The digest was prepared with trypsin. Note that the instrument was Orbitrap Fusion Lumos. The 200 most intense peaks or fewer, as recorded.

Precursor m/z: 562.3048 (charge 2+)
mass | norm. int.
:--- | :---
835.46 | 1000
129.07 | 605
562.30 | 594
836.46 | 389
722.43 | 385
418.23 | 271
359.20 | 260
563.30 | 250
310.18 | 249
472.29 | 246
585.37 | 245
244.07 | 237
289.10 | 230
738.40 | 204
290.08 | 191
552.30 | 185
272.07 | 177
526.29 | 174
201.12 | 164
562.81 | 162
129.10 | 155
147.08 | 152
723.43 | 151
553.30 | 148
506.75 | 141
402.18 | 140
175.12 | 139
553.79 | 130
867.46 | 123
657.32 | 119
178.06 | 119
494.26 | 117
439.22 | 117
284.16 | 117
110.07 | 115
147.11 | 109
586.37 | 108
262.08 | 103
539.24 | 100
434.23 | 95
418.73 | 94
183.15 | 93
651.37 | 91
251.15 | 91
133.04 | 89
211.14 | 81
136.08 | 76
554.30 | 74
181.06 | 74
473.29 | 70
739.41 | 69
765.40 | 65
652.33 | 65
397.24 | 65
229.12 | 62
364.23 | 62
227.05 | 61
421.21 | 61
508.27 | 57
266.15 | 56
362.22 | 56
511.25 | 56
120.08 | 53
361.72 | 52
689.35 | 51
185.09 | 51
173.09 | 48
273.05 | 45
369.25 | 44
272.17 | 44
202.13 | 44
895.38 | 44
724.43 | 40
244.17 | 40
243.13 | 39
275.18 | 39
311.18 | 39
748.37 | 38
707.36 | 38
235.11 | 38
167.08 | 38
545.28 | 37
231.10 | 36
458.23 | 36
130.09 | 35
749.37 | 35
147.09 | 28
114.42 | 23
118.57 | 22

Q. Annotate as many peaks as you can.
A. 175.12 is y1 | 359.20 is y3 | 472.29 is y4 | 585.37 is y5 | 722.43 is y6 | 361.72 is y6 2+ | 289.10 is b2 | 402.18 is b3 | 539.24 is b4 | 652.33 is b5 | 272.07 is b2-NH3 | 748.37 is b6-NH3 | 133.04 is a1 | 511.25 is a4 | 553.79 is precursor-NH3 2+ | 562.30 is precursor 2+ | 364.23 is internal LHL | 110.07 is immonium H | 473.29 is y4 13C | 554.30 is precursor-NH3 2+ 13C | 562.81 is precursor 2+ 13C | 586.37 is y5 13C | 723.43 is y6 13C | 749.37 is b6-NH3 13C

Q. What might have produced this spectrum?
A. C[+57.0215]QLHLLPSR - 99%

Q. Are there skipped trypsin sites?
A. It has none.

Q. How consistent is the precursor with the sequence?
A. From the calculated m/z, 562.3057, an error of -1.6 ppm follows.